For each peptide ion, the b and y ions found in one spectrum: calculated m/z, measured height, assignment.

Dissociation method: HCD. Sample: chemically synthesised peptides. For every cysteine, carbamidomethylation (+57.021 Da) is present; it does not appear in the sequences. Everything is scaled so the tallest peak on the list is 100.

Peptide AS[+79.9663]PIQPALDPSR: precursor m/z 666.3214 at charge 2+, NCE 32
175.119	3	y1
359.204	49	y3
378.206	2	y7(2+)
449.180	2	b4
474.231	5	y4
547.304	2	y10(2+)
587.315	3	y5
658.352	4	y6
755.405	100	y7
883.463	25	y8
996.547	9	y9
1093.600	1	y10

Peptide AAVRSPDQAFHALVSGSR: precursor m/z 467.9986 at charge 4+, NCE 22
143.081	12	b2
203.606	2	y4(2+)
319.172	4	y3
349.185	4	b7(2+)
394.200	1	b11(3+)
406.204	15	y4
413.214	3	b8(2+)
413.730	3	y8(2+)
417.879	4	b12(3+)
455.574	1	b13(3+)
462.237	2	y13(3+)
485.283	1	b5
487.264	5	y9(2+)
505.273	7	y5
522.783	10	y10(2+)
543.281	13	y15(3+)
576.304	100	y16(3+)
586.812	9	y11(2+)
590.797	2	b11(2+)
599.983	39	y17(3+)
618.357	4	y6
626.315	7	b12(2+)
644.326	3	y12(2+)
682.857	11	b13(2+)
689.394	4	y7
692.852	1	y13(2+)
697.363	3	b7
732.391	3	b14(2+)
826.453	1	y8

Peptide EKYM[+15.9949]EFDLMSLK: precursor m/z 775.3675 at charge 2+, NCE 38
147.113	100	y1
258.145	31	b2
260.197	49	y2
347.229	97	y3
421.208	57	b3
478.269	46	y4
568.244	5	b4
591.353	51	y5
697.286	5	b5
706.380	23	y6
710.846	5	y11(2+)
844.355	3	b6
853.449	26	y7
959.382	13	b7
982.491	28	y8
1072.466	8	b8
1129.527	10	y9
1292.590	8	y10

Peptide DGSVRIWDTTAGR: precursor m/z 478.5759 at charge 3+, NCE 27
173.056	26	b2
175.119	5	y1
202.616	7	y4(2+)
232.140	17	y2
253.140	7	y5(2+)
258.132	3	b5(2+)
260.088	14	b3
303.178	59	y3
404.225	70	y4
407.714	6	b7(2+)
465.227	4	b8(2+)
505.273	69	y5
515.257	19	b5
515.751	6	b9(2+)
538.286	38	y9(2+)
587.820	71	y10(2+)
620.300	61	y6
628.341	26	b6
631.336	100	y11(2+)
659.847	28	y12(2+)
806.379	9	y7
814.421	15	b7
919.463	3	y8
929.448	25	b8
1030.495	5	b9

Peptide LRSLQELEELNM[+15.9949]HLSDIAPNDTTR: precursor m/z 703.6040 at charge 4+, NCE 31
175.119	5	y1
270.192	2	b2
276.167	2	y2
299.687	2	b5(2+)
352.172	57	y6(2+)
357.224	1	b3
364.208	4	b6(2+)
377.214	11	y3
387.691	6	y7(2+)
420.751	3	b7(2+)
470.309	4	b4
485.272	2	b8(2+)
492.241	10	y4
549.793	3	b9(2+)
598.367	8	b5
606.284	23	y5
670.334	2	y12(2+)
703.337	100	y6
703.693	2	b18(3+)
727.410	28	b6
736.874	1	b12(2+)
774.374	15	y7
800.873	2	y14(2+)
805.404	7	b13(2+)
840.494	9	b7
857.415	3	y15(2+)
861.946	7	b14(2+)
887.458	3	y8
905.462	4	b15(2+)
921.936	4	y16(2+)
962.975	58	b16(2+)
969.536	7	b8
986.457	4	y17(2+)
1002.485	2	y9
1019.517	12	b17(2+)
1055.036	6	b18(2+)
1089.517	5	y10
1098.579	8	b9
1202.601	2	y11
1211.663	2	b10
1325.706	1	b11
1472.741	2	b12

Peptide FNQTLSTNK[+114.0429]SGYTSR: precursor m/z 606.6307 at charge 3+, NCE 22
175.119	5	y1
262.119	49	b2
262.151	7	y2
363.199	17	y3
390.177	21	b3
456.730	18	y7(2+)
491.225	14	b4
513.752	27	y8(2+)
526.262	13	y4
564.276	32	y9(2+)
574.788	17	b9(2+)
583.283	64	y5
604.309	14	b5
607.792	91	y10(2+)
618.304	12	b10(2+)
664.334	56	y11(2+)
670.315	85	y6
691.341	5	b6
714.857	76	y12(2+)
778.871	100	b13(2+)
835.908	38	y14(2+)
906.432	6	b8
912.453	6	y7
1127.544	6	y9

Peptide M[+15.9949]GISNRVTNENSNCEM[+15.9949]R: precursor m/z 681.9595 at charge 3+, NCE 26
175.119	3	y1
205.064	17	b2
306.117	1	y4(2+)
318.148	36	b3
322.154	5	y2
338.166	4	b6(2+)
363.139	2	y5(2+)
387.700	2	b7(2+)
405.180	3	b4
406.655	4	y6(2+)
438.224	6	b8(2+)
451.197	4	y3
463.676	3	y7(2+)
495.245	5	b9(2+)
528.198	1	y8(2+)
559.767	9	b10(2+)
585.219	2	y9(2+)
611.228	12	y4
616.788	6	b11(2+)
635.743	2	y10(2+)
660.304	5	b12(2+)
675.324	3	b6
725.271	15	y5
763.328	2	y12(2+)
774.393	7	b7
797.341	1	b14(2+)
812.303	19	y6
820.349	11	y13(2+)
861.862	1	b15(2+)
863.865	100	y14(2+)
875.440	6	b8
920.407	13	y15(2+)
926.345	16	y7
948.918	26	y16(2+)
989.483	4	b9
1055.388	4	y8
1118.526	4	b10
1169.431	6	y9
1232.569	2	b11
1270.479	3	y10

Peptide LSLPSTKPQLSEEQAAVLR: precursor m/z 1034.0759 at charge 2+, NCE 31
175.119	8	y1
201.123	5	b2
288.203	3	y2
387.271	1	y3
458.309	1	y4
529.346	1	y5
599.340	1	b6
657.404	4	y6
670.862	5	y12(2+)
727.435	3	b7
734.910	8	y13(2+)
785.433	4	y14(2+)
786.447	4	y7
828.949	1	y15(2+)
877.476	36	y16(2+)
915.489	3	y8
934.018	8	y17(2+)
977.534	3	y18(2+)
1002.521	12	y9
1115.605	5	y10
1243.664	3	y11
1340.717	100	y12
1468.812	7	y13
1569.859	3	y14
1656.891	3	y15
1753.944	7	y16

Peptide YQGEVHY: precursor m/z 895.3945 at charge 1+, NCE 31
182.081	2	y1
292.129	23	b2
319.140	100	y2
349.151	11	b3
418.208	16	y3
478.193	19	b4
547.251	1	y4
577.262	5	b5
604.273	12	y5
714.321	17	b6
732.331	6	y6

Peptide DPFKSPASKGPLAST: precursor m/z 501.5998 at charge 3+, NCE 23
120.066	84	y1
207.098	62	y2
213.087	7	b2
278.135	3	y3
336.671	6	b6(2+)
360.155	8	b3
372.190	10	b7(2+)
380.714	1	y8(2+)
415.706	2	b8(2+)
479.753	5	b9(2+)
488.250	14	b4
508.264	3	b10(2+)
545.293	2	y6
572.322	2	y12(2+)
575.282	10	b5
613.332	21	b12(2+)
645.856	9	y13(2+)
648.851	100	b13(2+)
673.388	1	y7
692.367	75	b14(2+)
743.372	6	b7
760.420	6	y8
830.404	5	b8

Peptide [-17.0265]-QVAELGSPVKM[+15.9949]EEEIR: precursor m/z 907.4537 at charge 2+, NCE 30
175.119	23	y1
282.145	42	b3
288.203	49	y2
411.187	100	b4
417.246	13	y3
524.271	31	b5
525.268	6	y8(2+)
546.288	14	y4
573.795	43	y9(2+)
581.293	24	b6
617.311	18	y10(2+)
645.822	26	y11(2+)
668.325	10	b7
675.331	12	y5
702.364	38	y12(2+)
766.885	10	y13(2+)
802.403	10	y14(2+)
822.366	15	y6
864.446	2	b9
950.461	21	y7
1049.530	3	y8
1139.577	3	b11
1146.582	54	y9
1233.614	10	y10
1268.619	3	b12
1290.636	34	y11
1397.662	2	b13
1403.720	8	y12
1526.704	4	b14
1639.788	1	b15